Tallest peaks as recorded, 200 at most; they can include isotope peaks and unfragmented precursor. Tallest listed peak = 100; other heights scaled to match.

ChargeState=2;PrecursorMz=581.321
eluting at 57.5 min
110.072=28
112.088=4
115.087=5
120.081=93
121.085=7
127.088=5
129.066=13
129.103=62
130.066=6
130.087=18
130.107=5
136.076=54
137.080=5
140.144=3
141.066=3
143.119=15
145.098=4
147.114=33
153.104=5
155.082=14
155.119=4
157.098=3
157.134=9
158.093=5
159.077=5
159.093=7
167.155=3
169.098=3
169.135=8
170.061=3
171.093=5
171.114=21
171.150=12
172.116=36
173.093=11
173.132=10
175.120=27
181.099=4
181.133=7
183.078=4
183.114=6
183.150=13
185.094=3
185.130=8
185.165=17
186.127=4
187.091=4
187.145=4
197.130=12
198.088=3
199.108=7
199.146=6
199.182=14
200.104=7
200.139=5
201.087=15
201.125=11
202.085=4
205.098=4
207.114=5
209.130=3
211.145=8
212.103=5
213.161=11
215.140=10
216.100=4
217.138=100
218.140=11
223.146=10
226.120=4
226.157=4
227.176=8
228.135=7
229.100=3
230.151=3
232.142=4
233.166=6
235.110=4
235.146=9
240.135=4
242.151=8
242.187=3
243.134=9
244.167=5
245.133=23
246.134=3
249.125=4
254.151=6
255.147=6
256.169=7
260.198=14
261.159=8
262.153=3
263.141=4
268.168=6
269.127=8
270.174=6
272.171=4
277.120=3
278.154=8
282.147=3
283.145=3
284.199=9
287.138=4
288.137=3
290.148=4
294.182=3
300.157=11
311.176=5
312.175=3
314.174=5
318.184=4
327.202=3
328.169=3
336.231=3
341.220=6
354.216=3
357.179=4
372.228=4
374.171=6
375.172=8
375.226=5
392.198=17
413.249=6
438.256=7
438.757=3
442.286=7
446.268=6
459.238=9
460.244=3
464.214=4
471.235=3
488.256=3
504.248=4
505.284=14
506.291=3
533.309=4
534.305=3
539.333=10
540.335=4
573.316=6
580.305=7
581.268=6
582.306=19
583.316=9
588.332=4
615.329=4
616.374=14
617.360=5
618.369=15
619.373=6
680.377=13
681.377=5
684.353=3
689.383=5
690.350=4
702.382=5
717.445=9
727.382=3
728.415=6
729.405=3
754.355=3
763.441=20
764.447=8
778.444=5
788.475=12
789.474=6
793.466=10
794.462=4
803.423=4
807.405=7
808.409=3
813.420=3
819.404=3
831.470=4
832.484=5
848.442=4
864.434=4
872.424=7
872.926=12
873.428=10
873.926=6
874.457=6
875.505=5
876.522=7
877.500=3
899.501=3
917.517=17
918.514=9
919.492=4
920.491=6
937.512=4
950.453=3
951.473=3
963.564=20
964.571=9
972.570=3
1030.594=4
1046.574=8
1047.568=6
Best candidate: MLEAVLLNMK 99%
Share of listed intensity explained: 25% | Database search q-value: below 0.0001 | Observed mass: 1160.627 Da
Interpreted peaks: 129.103 [y1-H2O+] | 130.087 [y1-NH3+] | 130.107 [y1-H2O+ isotope] | 147.114 [y1+] | 217.138 [a2+] | 218.140 [a2+ isotope] | 245.133 [b2+] | 246.134 [b2+ isotope] | 278.154 [y2+] | 282.147 [EAV-H2O internal] | 284.199 [AVL internal] | 300.157 [EAV internal] | 314.174 [LEA internal] | 341.220 [LLN internal] | 374.171 [b3+] | 375.172 [y3-NH3+] | 392.198 [y3+] | 488.256 [y4-NH3+] | 505.284 [y4+] | 506.291 [y4+ isotope] | 618.369 [y5+] | 619.373 [y5+ isotope] | 717.445 [y6+] | 788.475 [y7+] | 789.474 [y7+ isotope] | 899.501 [y8-H2O+] | 917.517 [y8+] | 918.514 [y8+ isotope] | 1030.594 [y9+]
Probable second peptide in the scan: AGASLFGIADLK/2 at m/z 581.83, with 129.066 [b2+] | 200.104 [b3+] | 260.198 [y2+] | 287.138 [b4+] | 375.226 [y3+] | 763.441 [y7+] | 876.522 [y8+]

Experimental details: Proteins were digested with trypsin. Tandem mass spectra were obtained by HCD.